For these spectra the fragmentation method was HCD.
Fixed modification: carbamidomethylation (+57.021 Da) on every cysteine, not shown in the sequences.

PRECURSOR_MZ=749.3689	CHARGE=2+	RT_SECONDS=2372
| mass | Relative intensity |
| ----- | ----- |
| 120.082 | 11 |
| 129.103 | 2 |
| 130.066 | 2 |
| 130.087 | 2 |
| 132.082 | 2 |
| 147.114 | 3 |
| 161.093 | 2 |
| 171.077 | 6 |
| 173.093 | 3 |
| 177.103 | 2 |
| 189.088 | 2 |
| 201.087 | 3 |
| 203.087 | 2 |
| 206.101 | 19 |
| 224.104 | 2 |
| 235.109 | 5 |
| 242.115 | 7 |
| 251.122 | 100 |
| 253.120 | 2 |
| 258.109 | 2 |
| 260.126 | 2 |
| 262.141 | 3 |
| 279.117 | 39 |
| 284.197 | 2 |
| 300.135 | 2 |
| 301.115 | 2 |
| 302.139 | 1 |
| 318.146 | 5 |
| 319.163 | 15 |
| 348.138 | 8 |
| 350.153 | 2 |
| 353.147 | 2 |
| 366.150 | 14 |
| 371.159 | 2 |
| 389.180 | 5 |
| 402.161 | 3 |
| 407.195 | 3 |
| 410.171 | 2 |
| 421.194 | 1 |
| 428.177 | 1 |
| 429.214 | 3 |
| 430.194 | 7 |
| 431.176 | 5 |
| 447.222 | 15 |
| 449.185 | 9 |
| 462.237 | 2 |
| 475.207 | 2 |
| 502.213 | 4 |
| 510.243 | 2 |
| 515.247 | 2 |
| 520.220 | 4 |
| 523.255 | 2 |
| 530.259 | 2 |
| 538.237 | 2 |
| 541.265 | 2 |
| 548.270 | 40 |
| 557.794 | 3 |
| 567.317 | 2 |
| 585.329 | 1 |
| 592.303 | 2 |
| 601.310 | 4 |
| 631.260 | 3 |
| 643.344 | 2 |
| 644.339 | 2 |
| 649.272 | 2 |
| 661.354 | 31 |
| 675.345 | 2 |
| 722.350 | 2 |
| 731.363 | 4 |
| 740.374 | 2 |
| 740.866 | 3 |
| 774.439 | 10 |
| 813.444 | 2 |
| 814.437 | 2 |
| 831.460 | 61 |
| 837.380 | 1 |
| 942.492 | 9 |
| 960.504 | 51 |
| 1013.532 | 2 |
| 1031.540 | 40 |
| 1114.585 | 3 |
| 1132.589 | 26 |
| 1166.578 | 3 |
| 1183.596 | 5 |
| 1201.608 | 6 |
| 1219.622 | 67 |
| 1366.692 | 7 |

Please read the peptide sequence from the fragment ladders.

The uncharged mass of the precursor at m/z 749.3689 (2+) is 1496.723 Da.

y ladder from the C-terminus, baseline water + proton = 19.018:
y1 147.114: +128.096 = K
y2 262.141: +115.027 = D
y3 319.163: +57.022 = G
y4 447.222: +128.059 = Q
y5 548.270: +101.048 = T
y6 661.354: +113.084 = L/I
y7 774.439: +113.085 = L/I
y8 831.460: +57.021 = G
y9 960.504: +129.044 = E
y10 1031.540: +71.036 = A
y11 1132.589: +101.049 = T
y12 1219.622: +87.033 = S
y13 1366.692: +147.070 = F
MH+ minus the last y ion: 131.04 = M

b ladder, read from the N-terminal end, beginning with a proton (1.007):
b2 279.117: +278.110 = a gap that could be D + Y, or F + M
b3 366.150: +87.033 = S
b5 538.237: +172.087 = a gap that could be A + T
b(n) 837.380: +299.143 = a stretch that the mass alone does not identify

Answer: the peptide is MFSTAEGLLTQGDK, with calculated mass 1496.718 Da. Note that the steps do not separate L from I.

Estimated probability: 99%
Peak assignments: {"120.082": "Imm-F", "129.103": "y1-H2O", "130.087": "y1-NH3", "147.114": "y1", "161.093": "ST-CO internal", "171.077": "ST-H2O internal", "173.093": "TA internal", "189.088": "ST internal", "201.087": "AE internal", "235.109": "FS internal", "242.115": "STA-H2O internal", "251.122": "a2", "258.109": "AEG internal", "260.126": "STA internal", "262.141": "y2", "279.117": "b2", "284.197": "GLL internal", "301.115": "QGD internal", "302.139": "y3-NH3", "319.163": "y3", "348.138": "b3-H2O", "366.150": "b3", "402.161": "TQGD internal", "407.195": "FSTA internal", "429.214": "y4-H2O", "430.194": "y4-NH3", "447.222": "y4", "449.185": "b4-H2O", "510.243": "a5", "520.220": "b5-H2O", "530.259": "y5-H2O", "538.237": "b5", "548.270": "y5", "557.794": "y11-H2O++", "601.310": "y12-H2O++", "643.344": "y6-H2O", "649.272": "b6-H2O", "661.354": "y6", "774.439": "y7", "813.444": "y8-H2O", "814.437": "y8-NH3", "831.460": "y8", "837.380": "b8", "942.492": "y9-H2O", "960.504": "y9", "1013.532": "y10-H2O", "1031.540": "y10", "1114.585": "y11-H2O", "1132.589": "y11", "1201.608": "y12-H2O", "1219.622": "y12", "1366.692": "y13"}